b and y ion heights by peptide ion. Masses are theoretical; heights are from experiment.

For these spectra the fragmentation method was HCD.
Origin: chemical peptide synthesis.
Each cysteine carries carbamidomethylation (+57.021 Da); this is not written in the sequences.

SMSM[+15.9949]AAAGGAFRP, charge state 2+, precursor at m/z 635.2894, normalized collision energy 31
116.07, 4 (y1);
219.08, 23 (b2);
272.17, 8 (y2);
306.11, 35 (b3);
419.24, 7 (y3);
453.15, 5 (b4);
482.74, 2 (y10++);
490.28, 6 (y4);
524.18, 7 (b5);
526.25, 3 (y11++);
547.30, 15 (y5);
595.22, 4 (b6);
604.32, 82 (y6);
666.26, 2 (b7);
675.36, 100 (y7);
746.39, 88 (y8);
817.43, 83 (y9);
964.47, 11 (y10);
1051.50, 22 (y11);
1154.51, 2 (b12)

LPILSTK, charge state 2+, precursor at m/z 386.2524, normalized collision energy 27
147.11, 4 (y1);
211.14, 13 (b2);
248.16, 3 (y2);
281.18, 1 (y5++);
324.23, 4 (b3);
329.71, 100 (y6++);
335.19, 11 (y3);
437.31, 1 (b4);
448.28, 26 (y4);
561.36, 27 (y5);
658.41, 42 (y6)

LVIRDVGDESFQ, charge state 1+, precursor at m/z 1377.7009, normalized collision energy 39
147.08, 9 (y1);
213.16, 73 (b2);
294.14, 8 (y2);
326.24, 9 (b3);
482.34, 20 (b4);
510.22, 1 (y4);
597.37, 38 (b5);
696.44, 3 (b6);
753.46, 4 (b7);
868.49, 100 (b8);
997.53, 9 (b9);
1052.46, 2 (y9);
1084.56, 3 (b10);
1165.55, 2 (y10);
1231.63, 4 (b11)

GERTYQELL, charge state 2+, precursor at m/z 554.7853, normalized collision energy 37
132.10, 24 (y1);
245.19, 10 (y2);
343.17, 7 (b3);
444.22, 7 (b4);
607.28, 15 (b5);
735.34, 33 (b6);
864.38, 100 (b7)

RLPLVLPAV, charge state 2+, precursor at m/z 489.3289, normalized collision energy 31
118.09, 4 (y1);
189.12, 5 (y2);
270.19, 2 (b2);
286.18, 59 (y3);
290.20, 1 (b5++);
346.74, 3 (b6++);
399.26, 5 (y4);
480.33, 8 (b4);
579.40, 48 (b5);
692.48, 100 (b6);
860.57, 10 (b8)